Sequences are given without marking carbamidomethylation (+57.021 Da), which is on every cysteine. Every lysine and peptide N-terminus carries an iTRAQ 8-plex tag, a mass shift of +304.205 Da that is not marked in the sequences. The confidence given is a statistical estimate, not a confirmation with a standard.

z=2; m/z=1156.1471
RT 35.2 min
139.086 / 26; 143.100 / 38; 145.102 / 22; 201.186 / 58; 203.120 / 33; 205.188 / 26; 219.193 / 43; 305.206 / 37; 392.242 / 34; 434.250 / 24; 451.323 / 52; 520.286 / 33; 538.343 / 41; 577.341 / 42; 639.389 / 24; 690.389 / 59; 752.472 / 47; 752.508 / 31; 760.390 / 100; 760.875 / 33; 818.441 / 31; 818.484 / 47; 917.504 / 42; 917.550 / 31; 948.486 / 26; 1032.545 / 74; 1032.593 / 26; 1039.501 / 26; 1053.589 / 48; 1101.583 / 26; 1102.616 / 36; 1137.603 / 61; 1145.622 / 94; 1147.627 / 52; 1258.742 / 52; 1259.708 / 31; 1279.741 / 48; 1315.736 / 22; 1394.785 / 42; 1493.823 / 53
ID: SQGLQVDLLGEDLTSK [almost certain, 99%]
Modified residues: only the fixed ones
Calculated mass: 2310.2892 Da
Precursor mass error: -4.1 ppm
Cleavages seen: 14 of 15
Measured neutral mass: 2310.280 Da
Residues the ladder does not order: E11-D12
Peaks accounted for:
139.086 / 26 unassigned; 143.100 / 38 unassigned; 145.102 / 22 unassigned; 201.186 / 58 unassigned; 203.120 / 33 unassigned; 205.188 / 26 unassigned; 219.193 / 43 unassigned; 305.206 / 37 intact tag; 392.242 / 34 b1+; 434.250 / 24 unassigned; 451.323 / 52 y1+; 520.286 / 33 b2+; 538.343 / 41 y2+; 577.341 / 42 b3+; 639.389 / 24 y3+; 690.389 / 59 b4+; 752.472 / 47 y4+; 752.508 / 31 unassigned; 760.390 / 100 unassigned; 760.875 / 33 unassigned; 818.441 / 31 unassigned; 818.484 / 47 b5+; 917.504 / 42 unassigned; 917.550 / 31 b6+; 948.486 / 26 unassigned; 1032.545 / 74 b7+; 1032.593 / 26 unassigned; 1039.501 / 26 unassigned; 1053.589 / 48 y7+; 1101.583 / 26 unassigned; 1102.616 / 36 unassigned; 1137.603 / 61 unassigned; 1145.622 / 94 b8+; 1147.627 / 52 precursor-NH3++; 1258.742 / 52 b9+; 1259.708 / 31 unassigned; 1279.741 / 48 y9+; 1315.736 / 22 b10+; 1394.785 / 42 y10+; 1493.823 / 53 y11+

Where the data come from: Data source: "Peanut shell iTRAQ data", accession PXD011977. Sample species: Arachis hypogaea. For digestion, trypsin was used. Instrument used: TripleTOF 5600.